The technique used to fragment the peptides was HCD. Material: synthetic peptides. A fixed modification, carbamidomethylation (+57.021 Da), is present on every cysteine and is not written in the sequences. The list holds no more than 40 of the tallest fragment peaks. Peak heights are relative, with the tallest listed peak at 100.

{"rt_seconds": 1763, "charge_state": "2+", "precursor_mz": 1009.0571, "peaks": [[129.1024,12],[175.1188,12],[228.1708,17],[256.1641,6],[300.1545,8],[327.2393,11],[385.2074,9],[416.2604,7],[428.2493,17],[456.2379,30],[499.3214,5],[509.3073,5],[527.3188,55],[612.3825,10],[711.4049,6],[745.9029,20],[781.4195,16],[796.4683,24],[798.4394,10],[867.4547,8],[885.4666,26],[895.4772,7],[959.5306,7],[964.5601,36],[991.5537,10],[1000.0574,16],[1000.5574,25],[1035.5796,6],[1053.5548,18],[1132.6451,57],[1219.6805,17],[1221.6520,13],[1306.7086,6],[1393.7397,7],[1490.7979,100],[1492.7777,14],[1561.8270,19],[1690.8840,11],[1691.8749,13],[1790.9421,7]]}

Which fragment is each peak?
175.1188 = y1 +R, 416.2604 = y3 +LQ, 612.3825 = y5 +PV, 796.4683 = y7 +PS, 964.5601 = y9 +PA, 1132.6451 = y11 +PA, 1219.6805 = y12 +S, 1306.7086 = y13 +S, 1393.7397 = y14 +S, 1490.7979 = y15 +P, 745.9029 = y15++, 1561.8270 = y16 +A, 781.4195 = y16++, 1690.8840 = y17 +E, 895.4772 = y18++ +V, 959.5306 = y19++ +K, 228.1708 = b2 +VK, 327.2393 = b3 +V, 527.3188 = b5 +EA, 711.4049 = b7 +PS, 798.4394 = b8 +S, 885.4666 = b9 +S, 1053.5548 = b11 +PA, 1221.6520 = b13 +PA, 509.3073 = b5-H2O, 867.4547 = b9-H2O, 499.3214 = a5, 1000.0574 = p-H2O++, 300.1545 = VEA internal, 428.2493 = KVEA internal, 1000.5574 = p-H2O++ 13C, 1691.8749 = y17 13C

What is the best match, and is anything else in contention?
VKVEAPSSSPAPAPSPVLQR
Est. probability: 99%
Could also be: none

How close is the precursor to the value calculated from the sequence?
Using the theoretical m/z of 1009.0575, one obtains an error of -0.4 ppm.

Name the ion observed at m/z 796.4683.
m/z 796.4683 = y7; the last 7 residues (PSPVLQR), charge 1+.